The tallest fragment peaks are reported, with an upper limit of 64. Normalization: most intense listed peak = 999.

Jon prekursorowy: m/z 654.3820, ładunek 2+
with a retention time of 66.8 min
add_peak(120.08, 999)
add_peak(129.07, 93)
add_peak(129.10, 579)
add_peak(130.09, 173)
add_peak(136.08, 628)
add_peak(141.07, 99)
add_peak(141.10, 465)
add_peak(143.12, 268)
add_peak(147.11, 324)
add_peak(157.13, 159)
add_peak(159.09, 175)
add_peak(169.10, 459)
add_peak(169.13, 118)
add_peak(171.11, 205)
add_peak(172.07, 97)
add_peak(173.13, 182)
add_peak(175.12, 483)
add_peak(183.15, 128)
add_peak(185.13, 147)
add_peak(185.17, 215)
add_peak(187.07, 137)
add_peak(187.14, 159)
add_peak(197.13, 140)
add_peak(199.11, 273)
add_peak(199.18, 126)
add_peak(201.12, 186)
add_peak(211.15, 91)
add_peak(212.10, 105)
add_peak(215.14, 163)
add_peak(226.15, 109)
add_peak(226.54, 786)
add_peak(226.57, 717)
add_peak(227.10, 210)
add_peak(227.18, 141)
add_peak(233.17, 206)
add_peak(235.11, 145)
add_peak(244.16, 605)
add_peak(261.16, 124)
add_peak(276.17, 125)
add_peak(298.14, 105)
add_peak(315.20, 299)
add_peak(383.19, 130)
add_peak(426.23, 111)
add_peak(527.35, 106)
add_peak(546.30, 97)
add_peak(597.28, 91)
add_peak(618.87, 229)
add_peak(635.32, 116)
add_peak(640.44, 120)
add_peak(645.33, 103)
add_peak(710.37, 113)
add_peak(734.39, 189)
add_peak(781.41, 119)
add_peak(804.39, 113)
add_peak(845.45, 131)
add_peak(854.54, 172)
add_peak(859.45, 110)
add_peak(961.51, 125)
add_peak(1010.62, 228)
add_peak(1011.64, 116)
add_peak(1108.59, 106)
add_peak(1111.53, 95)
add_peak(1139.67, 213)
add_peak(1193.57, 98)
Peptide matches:
* APEGVDVILVAPK (confidence 99%)
Chemical formula: C60H102N14O18
Precursor error: -0.2 ppm
Cleavages seen: 9 of 12
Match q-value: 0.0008
Peak identities: 147.11 = y1; 244.16 = y2; 315.20 = y3; 527.35 = y5; 640.44 = y6; 854.54 = y8; 1010.62 = y10; 1139.67 = y11; 618.87 = y12^2; 169.10 = b2; 298.14 = b3; 781.41 = b8; 129.10 = y1-H2O; 130.09 = y1-NH3; 226.15 = y2-H2O; 141.10 = a2; 383.19 = internal PEGV; 597.28 = internal PEGVDV

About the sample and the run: Experimental condition: material: tomb wall material. For digestion, trypsin was used. Instrument = Orbitrap Exploris 480.